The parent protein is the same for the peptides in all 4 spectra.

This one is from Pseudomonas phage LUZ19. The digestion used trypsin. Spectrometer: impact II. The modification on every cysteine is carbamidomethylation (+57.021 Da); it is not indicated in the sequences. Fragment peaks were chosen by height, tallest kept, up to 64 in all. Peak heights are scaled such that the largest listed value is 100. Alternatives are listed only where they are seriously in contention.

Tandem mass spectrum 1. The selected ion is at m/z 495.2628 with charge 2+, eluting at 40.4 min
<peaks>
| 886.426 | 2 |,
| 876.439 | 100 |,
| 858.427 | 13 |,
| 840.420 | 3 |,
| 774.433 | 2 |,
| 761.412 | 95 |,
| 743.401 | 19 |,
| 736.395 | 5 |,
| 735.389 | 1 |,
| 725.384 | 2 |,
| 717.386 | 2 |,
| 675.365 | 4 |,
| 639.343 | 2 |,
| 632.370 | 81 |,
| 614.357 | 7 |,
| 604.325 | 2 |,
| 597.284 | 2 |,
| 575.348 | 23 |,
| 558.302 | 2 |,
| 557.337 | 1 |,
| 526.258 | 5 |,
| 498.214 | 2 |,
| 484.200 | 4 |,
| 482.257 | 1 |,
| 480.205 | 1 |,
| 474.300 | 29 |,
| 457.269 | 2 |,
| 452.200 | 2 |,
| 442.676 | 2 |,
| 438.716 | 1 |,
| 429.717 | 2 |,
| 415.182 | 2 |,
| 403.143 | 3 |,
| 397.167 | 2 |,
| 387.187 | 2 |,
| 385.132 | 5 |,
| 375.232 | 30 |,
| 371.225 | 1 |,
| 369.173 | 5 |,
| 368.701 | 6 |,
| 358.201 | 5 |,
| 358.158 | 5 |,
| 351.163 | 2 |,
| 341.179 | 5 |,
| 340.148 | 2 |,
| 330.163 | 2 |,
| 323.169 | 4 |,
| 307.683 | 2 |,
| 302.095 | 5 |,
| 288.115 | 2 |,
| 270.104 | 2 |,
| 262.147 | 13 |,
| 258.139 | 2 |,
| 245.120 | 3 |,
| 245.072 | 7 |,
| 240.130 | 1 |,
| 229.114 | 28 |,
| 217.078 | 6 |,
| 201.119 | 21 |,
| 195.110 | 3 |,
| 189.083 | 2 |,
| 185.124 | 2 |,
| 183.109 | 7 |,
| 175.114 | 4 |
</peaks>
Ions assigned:
y_8	876.439
y_7	761.412
y_6	632.370
y_3	375.232
y_4	474.300
b_2	229.114
y_5	575.348
a_2	201.119
y_7-18	743.401
y_8-18	858.427
y_2	262.147
y_6-18	614.357
y_3-17	358.201
internal DEG	302.095
b_3	358.158
y_1	175.114
y_2-17	245.120
internal DEGT	403.143
y_4-17	457.269
internal EGT	288.115
y_8-18(2+)	429.717
b_4	415.182
b_5-18	498.214
b_4-18	397.167
b_6-18	597.284
a_3	330.163
b_3-18	340.148
a_4	387.187
y_6-18(2+)	307.683
internal GTVL	371.225
y_5-18	557.337
y_8(2+)	438.716
Match: LDEGTVLSR [confident]

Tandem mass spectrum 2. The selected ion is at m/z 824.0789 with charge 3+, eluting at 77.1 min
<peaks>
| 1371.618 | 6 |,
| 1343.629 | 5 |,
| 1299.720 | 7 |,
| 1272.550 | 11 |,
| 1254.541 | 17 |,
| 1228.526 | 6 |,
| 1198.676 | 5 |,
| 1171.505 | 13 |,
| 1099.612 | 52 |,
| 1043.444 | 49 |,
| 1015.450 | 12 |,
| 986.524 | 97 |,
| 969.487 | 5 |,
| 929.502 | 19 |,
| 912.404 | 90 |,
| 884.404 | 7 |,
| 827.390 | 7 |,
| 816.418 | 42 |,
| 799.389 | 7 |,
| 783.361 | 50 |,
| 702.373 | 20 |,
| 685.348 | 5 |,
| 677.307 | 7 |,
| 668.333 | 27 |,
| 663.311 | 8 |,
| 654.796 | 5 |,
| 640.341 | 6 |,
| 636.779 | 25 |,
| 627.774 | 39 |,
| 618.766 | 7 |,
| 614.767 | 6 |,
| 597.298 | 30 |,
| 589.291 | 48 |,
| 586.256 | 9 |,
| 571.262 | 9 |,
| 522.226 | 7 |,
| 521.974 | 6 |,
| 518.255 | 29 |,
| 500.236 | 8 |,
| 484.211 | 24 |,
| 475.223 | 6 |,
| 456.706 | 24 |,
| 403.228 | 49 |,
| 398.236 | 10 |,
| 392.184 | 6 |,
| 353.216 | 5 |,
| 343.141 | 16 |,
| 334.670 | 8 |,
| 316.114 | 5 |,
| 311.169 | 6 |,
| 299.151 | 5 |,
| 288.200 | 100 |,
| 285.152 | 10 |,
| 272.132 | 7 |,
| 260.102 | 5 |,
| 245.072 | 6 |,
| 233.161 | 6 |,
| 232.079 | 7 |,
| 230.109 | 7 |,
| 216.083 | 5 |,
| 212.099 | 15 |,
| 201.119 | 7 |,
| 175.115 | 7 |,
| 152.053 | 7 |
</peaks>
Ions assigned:
y_2	288.200
y_9	986.524
b_8	912.404
y_10	1099.612
b_7	783.361
y_3	403.228
b_9	1043.444
y_5	589.291
y_7	816.418
b_11-18(2+)	627.774
b_5	597.298
y_4	518.255
b_6	668.333
b_11(2+)	636.779
b_8(2+)	456.706
b_4	484.211
y_6	702.373
y_8	929.502
b_11-18	1254.541
b_10	1171.505
a_9	1015.450
b_11	1272.550
internal LGLN	398.236
internal GLN	285.152
b_10(2+)	586.256
b_6(2+)	334.670
b_9(2+)	522.226
b_2	272.132
a_8	884.404
y_7-17	799.389
b_12-18(2+)	677.307
y_12	1299.720
b_12	1371.618
a_6	640.341
b_7(2+)	392.184
y_6-17	685.348
b_5(2+)	299.151
a_12	1343.629
internal ADE	316.114
y_11	1198.676
Match: RDPDLADEMQTVLGLNLAN(+0.98)DIR [confident]

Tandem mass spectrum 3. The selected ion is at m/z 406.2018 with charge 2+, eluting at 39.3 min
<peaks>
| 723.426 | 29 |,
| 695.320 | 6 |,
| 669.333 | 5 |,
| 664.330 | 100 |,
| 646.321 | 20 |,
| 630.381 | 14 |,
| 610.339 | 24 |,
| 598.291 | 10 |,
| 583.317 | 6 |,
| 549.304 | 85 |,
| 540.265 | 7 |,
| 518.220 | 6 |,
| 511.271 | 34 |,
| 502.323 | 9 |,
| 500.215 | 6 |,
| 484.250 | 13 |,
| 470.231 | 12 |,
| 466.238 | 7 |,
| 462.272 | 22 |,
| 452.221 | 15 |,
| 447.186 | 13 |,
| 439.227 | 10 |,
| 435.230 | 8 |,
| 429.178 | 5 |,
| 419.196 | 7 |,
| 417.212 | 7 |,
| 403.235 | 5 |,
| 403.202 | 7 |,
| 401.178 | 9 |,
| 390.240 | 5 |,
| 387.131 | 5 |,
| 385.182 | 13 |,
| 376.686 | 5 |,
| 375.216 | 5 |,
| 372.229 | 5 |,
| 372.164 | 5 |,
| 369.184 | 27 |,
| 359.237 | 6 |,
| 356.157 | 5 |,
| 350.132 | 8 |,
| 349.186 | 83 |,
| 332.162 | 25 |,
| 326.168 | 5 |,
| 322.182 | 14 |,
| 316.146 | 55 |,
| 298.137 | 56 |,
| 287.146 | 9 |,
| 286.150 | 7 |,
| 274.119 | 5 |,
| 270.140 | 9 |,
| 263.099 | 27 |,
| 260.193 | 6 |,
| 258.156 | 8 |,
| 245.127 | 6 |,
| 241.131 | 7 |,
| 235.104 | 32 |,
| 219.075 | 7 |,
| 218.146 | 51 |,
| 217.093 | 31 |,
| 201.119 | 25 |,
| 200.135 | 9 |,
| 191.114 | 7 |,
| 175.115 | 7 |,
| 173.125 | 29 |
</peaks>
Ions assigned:
y_6	664.330
y_5	549.304
y_3	349.186
internal DSI-18	298.137
internal DSI	316.146
y_2	218.146
a_2	235.104
b_2	263.099
y_3-17	332.162
y_2-17	201.119
y_4	462.272
y_6-18	646.321
internal DSIM	447.186
b_3	350.132
Match: FDSIMAK [confident]

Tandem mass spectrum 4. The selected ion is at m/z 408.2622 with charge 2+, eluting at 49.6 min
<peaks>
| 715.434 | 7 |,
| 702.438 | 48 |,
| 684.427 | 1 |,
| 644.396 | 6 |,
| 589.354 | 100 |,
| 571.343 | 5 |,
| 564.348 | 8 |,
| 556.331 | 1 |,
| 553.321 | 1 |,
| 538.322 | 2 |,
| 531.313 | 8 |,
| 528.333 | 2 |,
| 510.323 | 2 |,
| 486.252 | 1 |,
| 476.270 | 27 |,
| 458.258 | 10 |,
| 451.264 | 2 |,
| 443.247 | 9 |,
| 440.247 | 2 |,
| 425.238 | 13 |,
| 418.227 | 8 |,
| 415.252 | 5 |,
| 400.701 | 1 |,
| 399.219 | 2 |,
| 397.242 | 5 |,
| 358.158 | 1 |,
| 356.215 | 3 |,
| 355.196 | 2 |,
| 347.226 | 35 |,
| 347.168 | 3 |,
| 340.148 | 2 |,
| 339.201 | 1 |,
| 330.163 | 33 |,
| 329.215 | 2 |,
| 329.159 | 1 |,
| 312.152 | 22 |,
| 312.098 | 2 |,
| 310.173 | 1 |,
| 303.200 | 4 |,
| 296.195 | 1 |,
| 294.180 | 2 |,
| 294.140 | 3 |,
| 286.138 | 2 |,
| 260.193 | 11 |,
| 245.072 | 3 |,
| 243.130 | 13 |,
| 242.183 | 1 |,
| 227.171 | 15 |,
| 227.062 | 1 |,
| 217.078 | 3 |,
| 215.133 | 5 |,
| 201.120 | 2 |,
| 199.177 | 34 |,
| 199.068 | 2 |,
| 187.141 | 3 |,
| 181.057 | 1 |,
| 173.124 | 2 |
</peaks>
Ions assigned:
y_5	589.354
y_6	702.438
y_3	347.226
a_2	199.177
internal LES	330.163
y_4	476.270
internal LES-18	312.152
b_2	227.171
y_2	260.193
y_4-18	458.258
internal LLES	443.247
y_5-18	571.343
internal LLE	356.215
a_5	528.333
y_3-18	329.215
b_5-18	538.322
b_5	556.331
y_6-18	684.427
y_2-18	242.183
Match: LLLESIK [confident]

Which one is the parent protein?
Internal virion protein (gp37, A9J7C5).

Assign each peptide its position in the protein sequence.
LDEGTVLSR (292-300), FDSIMAK (845-851), RDPDLADEMQTVLGLNLANDIR (1022-1043), LLLESIK (1329-1335).

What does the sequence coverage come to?
A total of 45 of 1337 residues (3%).